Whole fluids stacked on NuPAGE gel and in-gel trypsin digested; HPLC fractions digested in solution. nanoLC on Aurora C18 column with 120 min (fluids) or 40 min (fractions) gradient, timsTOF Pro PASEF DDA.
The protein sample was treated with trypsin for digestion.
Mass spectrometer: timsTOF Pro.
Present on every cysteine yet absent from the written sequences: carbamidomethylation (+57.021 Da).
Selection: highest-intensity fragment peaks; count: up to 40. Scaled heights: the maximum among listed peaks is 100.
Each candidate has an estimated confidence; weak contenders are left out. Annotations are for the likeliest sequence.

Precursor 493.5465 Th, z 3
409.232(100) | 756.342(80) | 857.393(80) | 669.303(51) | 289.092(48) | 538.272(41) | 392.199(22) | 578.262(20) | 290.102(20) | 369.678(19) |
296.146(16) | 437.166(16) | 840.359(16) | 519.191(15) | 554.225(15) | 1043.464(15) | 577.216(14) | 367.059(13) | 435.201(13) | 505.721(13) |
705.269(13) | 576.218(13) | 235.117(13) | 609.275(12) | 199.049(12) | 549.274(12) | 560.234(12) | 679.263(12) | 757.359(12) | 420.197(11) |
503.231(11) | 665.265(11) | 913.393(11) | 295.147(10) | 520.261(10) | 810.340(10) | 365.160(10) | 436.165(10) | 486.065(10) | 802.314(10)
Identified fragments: 409.232 -> y3, 538.272 -> y4, 669.303 -> y5, 756.342 -> y6, 857.393 -> y7, 1043.464 -> y8, 289.092 -> b2, 436.165 -> b3, 295.147 -> y2-NH3, 392.199 -> y3-NH3, 520.261 -> y4-H2O, 369.678 -> y6-H2O²⁺, 840.359 -> y7-NH3, 420.197 -> y7-H2O²⁺, 705.269 -> b5-H2O, 235.117 -> int. PH, 435.201 -> int. FWT
Suggested sequence: CQFWTSMEPHR
P(correct): 0.99
Mods: only the fixed ones
Intensity explained: 65%
Bonds covered: 7 of 10
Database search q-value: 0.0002
Measured neutral mass: 1477.618 Da